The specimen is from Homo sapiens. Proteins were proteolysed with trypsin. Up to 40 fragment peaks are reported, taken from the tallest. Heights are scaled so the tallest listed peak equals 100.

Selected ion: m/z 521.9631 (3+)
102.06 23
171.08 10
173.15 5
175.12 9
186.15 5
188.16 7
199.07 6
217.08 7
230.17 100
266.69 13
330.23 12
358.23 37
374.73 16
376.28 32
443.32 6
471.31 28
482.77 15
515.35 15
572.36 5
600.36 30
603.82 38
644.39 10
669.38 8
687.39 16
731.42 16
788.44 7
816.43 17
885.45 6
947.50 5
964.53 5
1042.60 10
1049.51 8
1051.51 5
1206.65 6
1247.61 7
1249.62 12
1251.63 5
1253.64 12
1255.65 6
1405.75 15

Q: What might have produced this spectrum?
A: (+229.16)-QIESESERK(+229.16) [high]

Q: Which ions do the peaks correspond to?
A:
102.06 → imm. E
199.07 → ES-H2O internal
217.08 → ES internal
230.17 → intact tag
266.69 → y2^2
330.23 → a1
358.23 → b1
374.73 → y4^2
376.28 → y1
443.32 → a2
471.31 → b2
482.77 → y6^2
515.35 → y2-NH3
572.36 → a3
600.36 → b3
644.39 → y3-NH3
669.38 → b4-H2O
687.39 → b4
731.42 → y4-NH3
788.44 → a5
816.43 → b5
885.45 → b6-H2O
947.50 → y6-NH3
964.53 → y6
1206.65 → y8

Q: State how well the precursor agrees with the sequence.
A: The calculated m/z is 521.9629, so the error is +0.3 ppm.

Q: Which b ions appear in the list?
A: b1, b2, b3, b4 and b5.